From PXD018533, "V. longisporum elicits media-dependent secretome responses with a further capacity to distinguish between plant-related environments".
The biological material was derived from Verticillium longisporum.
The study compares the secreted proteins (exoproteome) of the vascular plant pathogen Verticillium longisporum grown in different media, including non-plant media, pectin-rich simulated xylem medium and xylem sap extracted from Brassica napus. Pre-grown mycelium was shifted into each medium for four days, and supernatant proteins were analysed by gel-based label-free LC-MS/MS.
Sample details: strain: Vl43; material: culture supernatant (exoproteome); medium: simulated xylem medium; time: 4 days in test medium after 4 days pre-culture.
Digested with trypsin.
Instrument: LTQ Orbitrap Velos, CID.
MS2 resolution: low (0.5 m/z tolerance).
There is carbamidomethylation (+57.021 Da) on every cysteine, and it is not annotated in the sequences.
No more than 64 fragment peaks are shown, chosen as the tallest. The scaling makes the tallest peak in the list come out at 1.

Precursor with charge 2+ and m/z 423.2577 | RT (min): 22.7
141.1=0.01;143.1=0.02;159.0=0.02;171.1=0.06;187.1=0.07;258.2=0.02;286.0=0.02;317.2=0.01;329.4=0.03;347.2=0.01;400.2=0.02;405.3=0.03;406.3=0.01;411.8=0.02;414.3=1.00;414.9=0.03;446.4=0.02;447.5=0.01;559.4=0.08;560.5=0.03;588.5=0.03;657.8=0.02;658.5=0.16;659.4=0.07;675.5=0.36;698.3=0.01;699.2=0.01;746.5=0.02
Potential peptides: {"VASGIASLK": 0.99}
Modifications: none; Molecular formula: C37H68N10O12; Monoisotopic mass: 844.5018 Da; Precursor error: -1.1 ppm; From protein: Tat pathway signal sequence domain protein (HYQ45_001417, A0A8I3A092); Residues the ladder does not order: V1-A2, G4-A6, S7-K9
Marked peaks:
| m/z | ion |
|---|---|
| 414.3 | prec-H2O++ |
| 675.5 | y7 |
| 658.5 | y7-NH3 |
| 659.4 | y7-NH3 isotope |
| 171.1 | b2 |
| 588.5 | y6 |
| 143.1 | a2 |
| 347.2 | y3 |